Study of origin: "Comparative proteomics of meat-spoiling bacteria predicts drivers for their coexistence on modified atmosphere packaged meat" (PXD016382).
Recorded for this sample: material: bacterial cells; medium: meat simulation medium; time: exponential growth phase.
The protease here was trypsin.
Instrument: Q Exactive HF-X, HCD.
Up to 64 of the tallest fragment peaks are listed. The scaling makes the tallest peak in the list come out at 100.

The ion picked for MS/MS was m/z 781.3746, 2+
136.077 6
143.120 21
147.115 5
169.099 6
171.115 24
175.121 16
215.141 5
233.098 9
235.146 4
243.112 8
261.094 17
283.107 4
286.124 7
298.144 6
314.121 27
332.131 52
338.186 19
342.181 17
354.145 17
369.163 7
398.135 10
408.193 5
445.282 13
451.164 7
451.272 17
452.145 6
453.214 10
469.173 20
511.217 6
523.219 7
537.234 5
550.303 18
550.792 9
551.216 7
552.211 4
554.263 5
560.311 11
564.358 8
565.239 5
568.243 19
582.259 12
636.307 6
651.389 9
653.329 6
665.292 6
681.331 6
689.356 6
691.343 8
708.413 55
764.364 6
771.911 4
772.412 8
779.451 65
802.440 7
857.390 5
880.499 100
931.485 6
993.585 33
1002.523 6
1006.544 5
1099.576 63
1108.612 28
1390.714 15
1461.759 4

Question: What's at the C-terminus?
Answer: Lysine [K].

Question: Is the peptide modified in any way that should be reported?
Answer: Yes. What should be reported: formylation on S10.

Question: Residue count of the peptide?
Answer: Length: 14 residues.

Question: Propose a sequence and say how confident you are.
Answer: EMAMPAELES[Formyl]GQIK (strong, 90%)

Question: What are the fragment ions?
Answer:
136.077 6 none
143.120 21 none
147.115 5 y1
169.099 6 none
171.115 24 none
175.121 16 none
215.141 5 none
233.098 9 a2
235.146 4 none
243.112 8 none
261.094 17 b2
283.107 4 none
286.124 7 none
298.144 6 internal PAE
314.121 27 b3-H2O
332.131 52 b3
338.186 19 none
342.181 17 none
354.145 17 none
369.163 7 none
398.135 10 none
408.193 5 none
445.282 13 y4
451.164 7 none
451.272 17 none
452.145 6 none
453.214 10 none
469.173 20 none
511.217 6 none
523.219 7 none
537.234 5 none
550.303 18 none
550.792 9 none
551.216 7 none
552.211 4 none
554.263 5 none
560.311 11 y5
564.358 8 none
565.239 5 none
568.243 19 none
582.259 12 none
636.307 6 none
651.389 9 none
653.329 6 none
665.292 6 none
681.331 6 none
689.356 6 y6
691.343 8 none
708.413 55 none
764.364 6 none
771.911 4 none
772.412 8 none
779.451 65 none
802.440 7 y7
857.390 5 none
880.499 100 none
931.485 6 y8
993.585 33 none
1002.523 6 y9
1006.544 5 none
1099.576 63 y10
1108.612 28 none
1390.714 15 none
1461.759 4 none

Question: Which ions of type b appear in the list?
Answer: b2 and b3.

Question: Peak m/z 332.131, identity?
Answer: You are looking at b3 at m/z 332.131, which corresponds to the first 3 residues (EMA), charge 1+.

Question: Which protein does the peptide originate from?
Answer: Alpha/beta hydrolase (KII88_06180, A0AB35FZE5, Leuconostoc gelidum), residues 193 to 206.